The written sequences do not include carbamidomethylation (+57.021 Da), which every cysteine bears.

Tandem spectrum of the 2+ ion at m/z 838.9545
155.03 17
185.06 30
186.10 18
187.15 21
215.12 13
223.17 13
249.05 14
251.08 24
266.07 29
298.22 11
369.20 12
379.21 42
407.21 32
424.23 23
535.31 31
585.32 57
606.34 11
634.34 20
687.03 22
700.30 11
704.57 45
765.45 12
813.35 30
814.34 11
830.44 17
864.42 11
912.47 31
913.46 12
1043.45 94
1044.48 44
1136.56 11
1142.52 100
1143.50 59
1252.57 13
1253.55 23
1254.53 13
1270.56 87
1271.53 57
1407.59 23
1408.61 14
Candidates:
1) GVLHQVMVLDSEALR(+10.01) 0.99
Chemical formula: C66[13C]6H123N17[15N]4O22S
Calculated mass: 1675.8955 Da
Error: -0.6 ppm
Matched intensity: 81%
Cleavages seen: 11 of 14
Protein: DnaJ homolog subfamily C member 11 (DNAJC11, Q9NVH1)
Location: 533-547
Taxon: Homo sapiens
Precursor neutral mass: 1675.894 Da
Residues the ladder does not order: G1-L3, S11-E12
Identified fragments: y1 (185.06), y2 (298.22), y3 (369.20), a4 (379.21), b4 (407.21), b5 (535.31), y5 (585.32), a6 (606.34), b6 (634.34), y6 (700.30), y12²⁺ (704.57), b7 (765.45), y7 (813.35), y7 13C (814.34), b8 (864.42), y8 (912.47), y8 13C (913.46), y9 (1043.45), y9 13C (1044.48), y10 (1142.52), y10 13C (1143.50), y11-H2O (1252.57), y11-NH3 (1253.55), y11-NH3 13C (1254.53), y11 (1270.56), y11 13C (1271.53), y12 (1407.59), y12 13C (1408.61)

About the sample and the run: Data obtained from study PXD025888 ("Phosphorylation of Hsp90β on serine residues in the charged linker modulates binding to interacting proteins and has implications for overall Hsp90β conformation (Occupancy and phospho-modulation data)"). Source organism: Homo sapiens. What were the spectra measured on? Orbitrap Fusion. Fragment masses are of low resolution, good to about 0.5 m/z.